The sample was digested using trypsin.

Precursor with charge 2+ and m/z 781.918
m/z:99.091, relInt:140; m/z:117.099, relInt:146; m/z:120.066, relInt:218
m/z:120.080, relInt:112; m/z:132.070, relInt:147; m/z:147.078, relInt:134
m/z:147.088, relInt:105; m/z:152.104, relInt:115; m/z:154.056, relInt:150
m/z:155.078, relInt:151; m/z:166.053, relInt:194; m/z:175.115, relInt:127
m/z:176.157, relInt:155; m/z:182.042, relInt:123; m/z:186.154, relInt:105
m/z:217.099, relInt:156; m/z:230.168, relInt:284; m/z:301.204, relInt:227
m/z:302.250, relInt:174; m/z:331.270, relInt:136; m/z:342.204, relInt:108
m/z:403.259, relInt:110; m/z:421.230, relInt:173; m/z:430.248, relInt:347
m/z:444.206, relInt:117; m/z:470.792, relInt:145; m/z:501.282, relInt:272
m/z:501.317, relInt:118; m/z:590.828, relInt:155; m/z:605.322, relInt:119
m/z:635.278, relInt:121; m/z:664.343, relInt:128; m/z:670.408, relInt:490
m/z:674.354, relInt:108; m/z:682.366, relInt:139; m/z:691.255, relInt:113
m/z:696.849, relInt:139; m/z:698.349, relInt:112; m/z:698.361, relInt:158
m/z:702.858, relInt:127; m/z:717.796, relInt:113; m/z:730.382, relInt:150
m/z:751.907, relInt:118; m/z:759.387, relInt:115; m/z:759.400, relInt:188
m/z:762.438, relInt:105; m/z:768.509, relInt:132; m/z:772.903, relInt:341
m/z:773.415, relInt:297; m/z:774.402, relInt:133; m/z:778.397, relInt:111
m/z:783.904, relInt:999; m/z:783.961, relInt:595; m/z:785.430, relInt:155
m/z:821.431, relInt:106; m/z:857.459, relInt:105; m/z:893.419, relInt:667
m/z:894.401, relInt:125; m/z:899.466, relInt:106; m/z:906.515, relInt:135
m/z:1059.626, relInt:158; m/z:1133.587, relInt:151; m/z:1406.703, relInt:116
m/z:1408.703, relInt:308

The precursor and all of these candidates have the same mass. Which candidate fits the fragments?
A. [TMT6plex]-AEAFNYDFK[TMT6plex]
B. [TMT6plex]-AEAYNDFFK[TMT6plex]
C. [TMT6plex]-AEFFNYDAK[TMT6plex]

It's B: [TMT6plex]-AEAYNDFFK[TMT6plex]. The number of matched b and y ions is 4 for A, 10 for B and 3 for C.

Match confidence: 0.99
What each peak is: 120.080 immonium F, 230.168 intact tag, 301.204 b1, 430.248 b2, 501.282 b3, 664.343 b4, 670.408 y3, 772.903 precursor-H2O++, 773.415 precursor-NH3++, 778.397 b5, 785.430 y4, 893.419 b6, 899.466 y5, 1133.587 y7